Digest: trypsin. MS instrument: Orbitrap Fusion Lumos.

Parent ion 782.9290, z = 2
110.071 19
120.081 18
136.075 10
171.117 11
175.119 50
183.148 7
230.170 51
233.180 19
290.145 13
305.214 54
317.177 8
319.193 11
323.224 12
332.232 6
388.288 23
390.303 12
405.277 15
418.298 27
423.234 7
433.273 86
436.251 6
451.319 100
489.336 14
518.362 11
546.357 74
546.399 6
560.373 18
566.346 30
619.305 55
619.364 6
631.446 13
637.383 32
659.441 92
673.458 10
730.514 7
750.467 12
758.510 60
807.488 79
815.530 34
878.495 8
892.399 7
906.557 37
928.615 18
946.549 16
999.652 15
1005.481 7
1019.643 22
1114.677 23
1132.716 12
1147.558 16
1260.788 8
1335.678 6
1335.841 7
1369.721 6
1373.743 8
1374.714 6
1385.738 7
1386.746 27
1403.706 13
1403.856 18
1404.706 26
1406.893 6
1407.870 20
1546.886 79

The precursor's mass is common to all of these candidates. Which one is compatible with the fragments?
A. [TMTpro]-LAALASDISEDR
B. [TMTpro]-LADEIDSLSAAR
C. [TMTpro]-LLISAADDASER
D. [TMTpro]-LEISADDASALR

[TMTpro]-LAALASDISEDR, option A. How many b and y ions does each candidate match? 11 for A, 4 for B, 3 for C and 3 for D.

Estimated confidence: near certain, 99%
Ions assigned: y1 +R = 175.12 | y2 +D = 290.15 | y5 +ISE = 619.31 | y8 +ASD = 892.40 | y9 +L = 1005.48 | y11 +AA = 1147.56 | b1 +[TMTpro]-L = 418.30 | b2 +A = 489.34 | b3 +A = 560.37 | b4 +L = 673.46 | b7 +ASD = 946.55 | a1 = 390.30 | tag ion = 305.21